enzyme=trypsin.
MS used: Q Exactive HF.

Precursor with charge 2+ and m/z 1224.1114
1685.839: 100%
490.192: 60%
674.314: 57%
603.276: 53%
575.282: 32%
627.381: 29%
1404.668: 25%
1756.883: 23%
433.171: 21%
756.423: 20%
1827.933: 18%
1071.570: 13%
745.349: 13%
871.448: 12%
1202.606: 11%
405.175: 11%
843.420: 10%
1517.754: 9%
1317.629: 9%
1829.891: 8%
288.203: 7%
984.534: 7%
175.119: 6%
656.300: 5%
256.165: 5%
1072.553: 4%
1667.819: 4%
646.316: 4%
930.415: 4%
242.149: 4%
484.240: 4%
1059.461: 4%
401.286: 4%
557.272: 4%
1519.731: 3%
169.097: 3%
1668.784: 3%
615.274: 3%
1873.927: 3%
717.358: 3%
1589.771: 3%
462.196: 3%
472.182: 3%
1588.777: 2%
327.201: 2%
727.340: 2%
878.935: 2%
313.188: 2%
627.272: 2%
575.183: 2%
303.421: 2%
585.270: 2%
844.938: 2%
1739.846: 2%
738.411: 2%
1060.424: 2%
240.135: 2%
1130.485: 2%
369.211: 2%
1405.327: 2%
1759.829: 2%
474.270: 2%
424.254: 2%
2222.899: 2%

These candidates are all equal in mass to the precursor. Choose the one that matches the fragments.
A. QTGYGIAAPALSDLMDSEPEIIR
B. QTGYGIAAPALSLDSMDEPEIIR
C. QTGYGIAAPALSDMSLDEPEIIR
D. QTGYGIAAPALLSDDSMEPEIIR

Select C (QTGYGIAAPALSDMSLDEPEIIR).

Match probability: 99%
Identified fragments: 169.097 AP internal, 175.119 y1, 240.135 AAP internal, 242.149 GIA internal, 256.165 IAA internal, 288.203 y2, 313.188 GIAA internal, 369.211 PALS internal, 401.286 y3, 433.171 b4-NH3, 484.240 PALSD internal, 490.192 b5-NH3, 603.276 b6-NH3, 627.381 y5, 674.314 b7-NH3, 738.411 y6-H2O, 745.349 b8-NH3, 756.423 y6, 843.420 y15++, 871.448 y7, 878.935 y16++, 984.534 y8, 1071.570 y9, 1202.606 y10, 1317.629 y11, 1404.668 y12, 1517.754 y13, 1588.777 y14, 1589.771 y14 M+1, 1667.819 y15-H2O, 1685.839 y15, 1739.846 y16-NH3, 1756.883 y16, 1827.933 y17